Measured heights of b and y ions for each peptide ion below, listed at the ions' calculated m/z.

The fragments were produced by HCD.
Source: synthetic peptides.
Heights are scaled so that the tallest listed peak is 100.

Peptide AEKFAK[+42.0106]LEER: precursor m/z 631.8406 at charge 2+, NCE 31
```text
175.119(8.0) [y1]
201.087(7.0) [b2]
304.162(18.0) [y2]
329.182(5.0) [b3]
433.204(10.0) [y3]
467.753(1.0) [y7²⁺]
476.250(18.0) [b4]
531.801(51.0) [y8²⁺]
546.288(17.0) [y4]
547.287(6.0) [b5]
596.322(6.0) [y9²⁺]
716.394(25.0) [y5]
717.393(8.0) [b6]
787.431(72.0) [y6]
830.477(2.0) [b7]
934.499(100.0) [y7]
959.520(2.0) [b8]
1062.594(18.0) [y8]
```

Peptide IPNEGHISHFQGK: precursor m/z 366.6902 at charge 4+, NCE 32
```text
147.113(28.0) [y1]
204.134(92.0) [y2]
211.144(3.0) [b2]
240.134(2.0) [y4²⁺]
308.664(28.0) [y5²⁺]
318.503(3.0) [y8³⁺]
324.659(4.0) [b6²⁺]
332.193(49.0) [y3]
337.510(3.0) [y9³⁺]
352.180(21.0) [y6²⁺]
408.722(9.0) [y7²⁺]
450.890(8.0) [y12³⁺]
477.251(26.0) [y8²⁺]
479.261(88.0) [y4]
505.762(26.0) [y9²⁺]
511.251(3.0) [b5]
570.283(15.0) [y10²⁺]
616.320(42.0) [y5]
627.305(26.0) [y11²⁺]
648.310(12.0) [b6]
703.352(100.0) [y6]
816.436(43.0) [y7]
953.495(6.0) [y8]
1010.517(11.0) [y9]
```

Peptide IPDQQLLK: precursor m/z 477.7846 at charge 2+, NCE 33
```text
147.113(29.0) [y1]
211.144(4.0) [b2]
260.197(9.0) [y2]
373.281(6.0) [y3]
421.243(100.0) [y7²⁺]
454.230(2.0) [b4]
501.340(4.0) [y4]
582.288(28.0) [b5]
629.398(19.0) [y5]
695.372(10.0) [b6]
744.425(48.0) [y6]
841.478(58.0) [y7]
```